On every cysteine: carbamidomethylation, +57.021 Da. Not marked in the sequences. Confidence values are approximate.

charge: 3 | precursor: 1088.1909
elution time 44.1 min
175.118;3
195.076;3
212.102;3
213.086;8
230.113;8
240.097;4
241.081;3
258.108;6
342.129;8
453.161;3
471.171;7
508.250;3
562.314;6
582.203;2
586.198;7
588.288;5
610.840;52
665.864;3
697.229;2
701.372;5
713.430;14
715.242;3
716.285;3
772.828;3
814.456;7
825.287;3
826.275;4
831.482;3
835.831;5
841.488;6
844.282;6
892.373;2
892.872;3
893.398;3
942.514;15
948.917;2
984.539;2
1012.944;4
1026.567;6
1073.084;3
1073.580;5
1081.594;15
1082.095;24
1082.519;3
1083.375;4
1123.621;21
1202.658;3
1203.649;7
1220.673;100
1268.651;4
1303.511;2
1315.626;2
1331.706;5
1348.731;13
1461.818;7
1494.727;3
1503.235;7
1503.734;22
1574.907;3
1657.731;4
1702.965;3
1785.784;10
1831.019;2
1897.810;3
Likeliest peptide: QEPDEEDEEPPHQQLLQPPGQQPSQLLR
Estimated probability: 99%
PTMs: none | Chemical formula: C139H216N40O51 | Calculated monoisotopic mass: 3261.5538 Da | Mass error: -0.9 ppm | Bond coverage: 14 of 27 | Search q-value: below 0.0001 | Protein match: Transcription factor SOX-11 (SOX11, P35716) | Organism: Homo sapiens | Precursor neutral mass: 3261.551 Da | Residues whose order the peaks leave open: Q1-E2, P3-E9, G20-Q21, P23-L27
Peaks accounted for: 175.118 y1, 213.086 internal PD, 230.113 a2, 240.097 b2-H2O, 241.081 b2-NH3, 258.108 b2, 342.129 internal EPD, 453.161 b4-NH3, 471.171 internal EPDE, 508.250 internal PPGQQ, 562.314 y10++, 582.203 b5-NH3, 586.198 internal PDEED, 588.288 internal PPHQQ, 610.840 y11++, 665.864 y12-H2O++, 701.372 internal PPHQQL, 713.430 y6, 715.242 internal PDEEDE, 825.287 b7-H2O, 826.275 b7-NH3, 835.831 b14-H2O++, 841.488 y7, 892.373 b15-H2O++, 892.872 b15-NH3++, 948.917 b16-H2O++, 984.539 y17++, 1012.944 b17-H2O++, 1026.567 y9, 1073.084 y19-NH3++, 1073.580 y19-NH3++ isotope, 1081.594 y19++, 1082.095 y19++ isotope, 1082.519 precursor-NH3+++, 1083.375 b9-H2O, 1123.621 y10, 1202.658 y11-H2O, 1203.649 y11-NH3, 1220.673 y11, 1331.706 y12-NH3, 1348.731 y12, 1461.818 y13, 1494.727 y26-NH3++, 1503.235 y26++, 1503.734 y26++ isotope, 1574.907 y14, 1702.965 y15, 1831.019 y16, 1897.810 b16-NH3

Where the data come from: Sampled organism(s): Homo sapiens. Conditions of this sample: strain: JVM2; material: nuclear protein extract; genotype: BioID2-SOX11 fusion; treatment: doxycycline 0.1 ug/mL and biotin 50 uM; time: 24 h; extract: streptavidin pull-down of biotinylated proteins. Digest: trypsin. Spectra were acquired by HCD fragmentation; the instrument was Orbitrap Fusion Lumos.